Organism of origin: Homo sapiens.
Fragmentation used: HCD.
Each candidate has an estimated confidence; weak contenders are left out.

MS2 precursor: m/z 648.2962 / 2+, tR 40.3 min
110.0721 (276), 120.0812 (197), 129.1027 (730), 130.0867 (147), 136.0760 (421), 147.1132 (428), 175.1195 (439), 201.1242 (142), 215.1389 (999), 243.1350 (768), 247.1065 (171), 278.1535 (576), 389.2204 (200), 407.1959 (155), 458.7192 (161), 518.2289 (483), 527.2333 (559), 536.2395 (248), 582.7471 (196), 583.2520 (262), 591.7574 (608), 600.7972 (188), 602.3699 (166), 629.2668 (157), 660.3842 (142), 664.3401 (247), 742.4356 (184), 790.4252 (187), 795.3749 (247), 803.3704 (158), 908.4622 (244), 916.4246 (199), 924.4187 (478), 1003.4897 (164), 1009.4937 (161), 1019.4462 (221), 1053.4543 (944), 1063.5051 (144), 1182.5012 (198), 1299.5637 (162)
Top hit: IEEEMKEEMK
Certainty: very high
Other possibilities: none found
Chemical formula: C53H90N12O21S2
Calculated mass: 1294.5785 Da
Error: -0.5 ppm
Matched intensity: 65%
Bond coverage: 9 of 9
Source protein: MRG/MORF4L-binding protein (MRGBP, Q9NV56)
Protein's organism: Homo sapiens
Measured neutral mass: 1294.578 Da
Explained peaks:
129.1027  y_1-H2O
130.0867  y_1-NH3
147.1132  y_1
215.1389  a_2
243.1350  b_2
278.1535  y_2
407.1959  y_3
518.2289  y_4-H2O
527.2333  y_8(2+)
536.2395  y_4
582.7471  y_9-H2O(2+)
583.2520  y_9-H2O(2+) 13C
591.7574  y_9(2+)
664.3401  y_5
795.3749  y_6
924.4187  y_7
1053.4543  y_8
1182.5012  y_9